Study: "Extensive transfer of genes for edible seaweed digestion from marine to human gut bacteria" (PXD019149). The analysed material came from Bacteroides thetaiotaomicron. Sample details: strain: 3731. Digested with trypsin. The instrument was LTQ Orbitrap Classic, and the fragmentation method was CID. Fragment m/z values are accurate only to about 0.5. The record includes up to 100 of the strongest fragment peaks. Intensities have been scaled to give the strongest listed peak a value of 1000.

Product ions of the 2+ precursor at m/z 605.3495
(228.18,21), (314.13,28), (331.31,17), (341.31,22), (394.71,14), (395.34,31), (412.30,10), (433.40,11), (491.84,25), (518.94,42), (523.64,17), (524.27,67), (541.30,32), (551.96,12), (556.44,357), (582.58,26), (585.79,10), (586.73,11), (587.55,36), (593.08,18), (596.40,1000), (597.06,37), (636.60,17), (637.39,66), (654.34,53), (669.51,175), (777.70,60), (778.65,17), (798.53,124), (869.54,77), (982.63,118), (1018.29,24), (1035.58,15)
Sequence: QVLAELPQGVR (99%)
Modifications: none; Molecular formula: C53H92N16O16; Theoretical neutral mass: 1208.6877 Da; Error: -2.7 ppm; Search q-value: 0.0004; Neutral mass: 1208.684 Da; Residues whose order the peaks leave open: Q1-V2, P7-Q8, G9-R11
Identified fragments: precursor-H2O++ 596.40; y5+ 556.44; y6+ 669.51; y7+ 798.53; y9+ 982.63; y8+ 869.54; b5-NH3+ 524.27; b6-NH3+ 637.39; b6+ 654.34; b4-NH3+ 395.34; y9++ 491.84; b3+ 341.31; b2+ 228.18; y3+ 331.31; b4+ 412.30